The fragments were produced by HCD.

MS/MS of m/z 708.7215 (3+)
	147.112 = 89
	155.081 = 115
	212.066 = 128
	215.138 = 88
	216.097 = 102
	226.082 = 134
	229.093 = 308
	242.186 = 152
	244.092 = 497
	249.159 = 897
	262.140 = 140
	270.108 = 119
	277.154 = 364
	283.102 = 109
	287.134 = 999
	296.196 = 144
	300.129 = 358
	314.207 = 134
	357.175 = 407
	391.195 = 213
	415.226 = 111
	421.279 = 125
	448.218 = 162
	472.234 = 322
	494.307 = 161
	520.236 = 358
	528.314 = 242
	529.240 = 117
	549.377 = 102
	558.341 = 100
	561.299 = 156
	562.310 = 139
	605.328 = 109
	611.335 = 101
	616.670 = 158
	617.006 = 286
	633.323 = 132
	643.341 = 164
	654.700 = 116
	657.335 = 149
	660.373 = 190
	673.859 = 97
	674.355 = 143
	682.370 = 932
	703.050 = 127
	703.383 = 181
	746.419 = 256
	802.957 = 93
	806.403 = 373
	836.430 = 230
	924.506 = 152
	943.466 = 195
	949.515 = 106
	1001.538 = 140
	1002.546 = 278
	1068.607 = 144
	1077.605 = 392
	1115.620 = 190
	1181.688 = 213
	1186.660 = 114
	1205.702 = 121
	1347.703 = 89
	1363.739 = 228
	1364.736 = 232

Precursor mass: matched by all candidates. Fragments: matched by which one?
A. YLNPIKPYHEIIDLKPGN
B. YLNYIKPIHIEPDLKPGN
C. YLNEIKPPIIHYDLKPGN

C fits best.

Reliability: secure
Fragment matches:
287.134,y3
682.370,y12^2+
249.159,a2
244.092,internal NE
357.175,internal LNE
806.403,y7
277.154,b2
520.236,b4
472.234,y8^2+
617.006,y16^3+ M+1
746.419,y13^2+
528.314,y5
1364.736,y12 M+1
1363.739,y12
391.195,b3
1181.688,b10
943.466,y8
703.383,p-NH3^3+ M+1
643.341,y6
616.670,y16^3+
242.186,internal IK
924.506,y16^2+
1068.607,b9
674.355,y12-NH3^2+ M+1
226.082,internal NE-H2O
633.323,b5
703.050,p-NH3^3+
421.279,internal PPII
270.108,y3-NH3
529.240,internal IHYD
155.081,internal PG
415.226,y4
605.328,a5
216.097,internal NE-CO
558.341,internal PPIIH
673.859,y12-NH3^2+
802.957,y14^2+